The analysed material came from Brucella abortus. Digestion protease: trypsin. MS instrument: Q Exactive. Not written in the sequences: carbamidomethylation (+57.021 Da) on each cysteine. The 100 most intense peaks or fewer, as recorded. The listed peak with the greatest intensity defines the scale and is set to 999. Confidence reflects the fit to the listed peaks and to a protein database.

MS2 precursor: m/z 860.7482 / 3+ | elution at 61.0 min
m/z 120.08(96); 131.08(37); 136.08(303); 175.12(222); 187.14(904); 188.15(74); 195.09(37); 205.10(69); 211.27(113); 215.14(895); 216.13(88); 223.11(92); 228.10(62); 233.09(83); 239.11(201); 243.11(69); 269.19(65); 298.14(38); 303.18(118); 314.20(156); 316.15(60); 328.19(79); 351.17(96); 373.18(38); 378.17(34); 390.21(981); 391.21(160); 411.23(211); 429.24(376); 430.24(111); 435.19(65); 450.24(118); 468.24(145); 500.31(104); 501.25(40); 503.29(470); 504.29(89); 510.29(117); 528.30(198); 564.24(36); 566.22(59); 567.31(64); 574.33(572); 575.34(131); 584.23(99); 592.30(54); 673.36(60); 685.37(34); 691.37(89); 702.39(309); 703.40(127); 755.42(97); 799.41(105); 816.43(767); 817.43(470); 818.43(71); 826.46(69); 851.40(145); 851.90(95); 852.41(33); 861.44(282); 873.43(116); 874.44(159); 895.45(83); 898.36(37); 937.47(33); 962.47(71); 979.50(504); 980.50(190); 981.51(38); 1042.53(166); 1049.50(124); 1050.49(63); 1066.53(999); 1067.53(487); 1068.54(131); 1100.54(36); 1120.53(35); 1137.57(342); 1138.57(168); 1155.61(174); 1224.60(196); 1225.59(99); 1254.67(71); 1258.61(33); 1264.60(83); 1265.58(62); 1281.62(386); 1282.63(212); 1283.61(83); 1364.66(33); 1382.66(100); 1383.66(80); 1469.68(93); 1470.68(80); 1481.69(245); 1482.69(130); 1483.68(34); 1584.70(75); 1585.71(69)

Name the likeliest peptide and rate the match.
  TLVDVYGFTDSTGSASYNQALSQR, 0.99

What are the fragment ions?
mz,ion
175.12,y1
303.18,y2
390.21,y3
503.29,y4
574.33,y5
702.39,y6
816.43,y7
979.50,y8
1066.53,y9
1137.57,y10
1224.60,y11
1281.62,y12
1382.66,y13
1469.68,y14
215.14,b2
429.24,b4
528.30,b5
691.37,b6
895.45,b8
373.18,y3-NH3
685.37,y6-NH3
799.41,y7-NH3
962.47,y8-NH3
1049.50,y9-NH3
1120.53,y10-NH3
1264.60,y12-NH3
1364.66,y13-H2O
411.23,b4-H2O
510.29,b5-H2O
673.36,b6-H2O
187.14,a2
500.31,a5
205.10,int(GF)
243.11,int(NQ)
328.19,int(LVD)
378.17,int(DVY)
435.19,int(DVYG)
120.08,F immonium
136.08,Y immonium
188.15,a2+i
391.21,y3+i
430.24,b4+i
504.29,y4+i
575.34,y5+i
703.40,y6+i
817.43,y7+i
818.43,y7+2i
980.50,y8+i
981.51,y8+2i
1067.53,y9+i
1068.54,y9+2i
1138.57,y10+i
1282.63,y12+i
1383.66,y13+i
1470.68,y14+i

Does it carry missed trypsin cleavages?
Count: 0.